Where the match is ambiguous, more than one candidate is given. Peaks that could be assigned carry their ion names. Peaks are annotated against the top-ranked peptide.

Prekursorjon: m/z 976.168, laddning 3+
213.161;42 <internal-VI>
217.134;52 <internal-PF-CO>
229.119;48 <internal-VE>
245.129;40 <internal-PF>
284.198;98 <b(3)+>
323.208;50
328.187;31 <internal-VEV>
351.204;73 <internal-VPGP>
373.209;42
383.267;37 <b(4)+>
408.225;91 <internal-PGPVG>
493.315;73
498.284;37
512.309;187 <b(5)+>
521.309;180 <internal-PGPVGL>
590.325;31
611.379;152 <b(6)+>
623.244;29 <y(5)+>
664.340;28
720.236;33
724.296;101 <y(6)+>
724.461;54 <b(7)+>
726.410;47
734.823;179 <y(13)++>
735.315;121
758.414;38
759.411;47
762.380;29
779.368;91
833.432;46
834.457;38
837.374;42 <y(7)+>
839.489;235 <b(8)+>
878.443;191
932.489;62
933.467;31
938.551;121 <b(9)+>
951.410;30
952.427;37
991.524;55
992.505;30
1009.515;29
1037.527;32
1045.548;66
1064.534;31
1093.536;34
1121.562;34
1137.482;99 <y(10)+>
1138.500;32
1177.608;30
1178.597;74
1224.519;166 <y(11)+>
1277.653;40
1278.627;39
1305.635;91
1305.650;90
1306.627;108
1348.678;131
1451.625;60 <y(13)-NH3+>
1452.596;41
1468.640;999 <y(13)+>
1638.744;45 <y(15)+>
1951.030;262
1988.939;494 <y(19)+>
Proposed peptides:
* AVIVEVLDVPGPVGLPFSGENLTNDSC(+57.02)K (confidence 99%)
Elemental formula: C129H208N32O43S | Calculated mass: 2925.4794 Da | Matched intensity: 61% | Cleavages seen: 14 of 27 | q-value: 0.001 | Neutral mass: 2925.482 Da | Order not shown by the fragments: A1-I3, P10-V13, G14-L15, P16-F17, G19-N21, N24-K28

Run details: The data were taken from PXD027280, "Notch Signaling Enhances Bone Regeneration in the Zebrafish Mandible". Sampled organism(s): Danio rerio. Sample details: material: regenerating mandible tissue. Digestion of the proteins employed trypsin. Measured on Q Exactive HF. Fragments with a clear isotope pattern were recalculated as singly charged ions.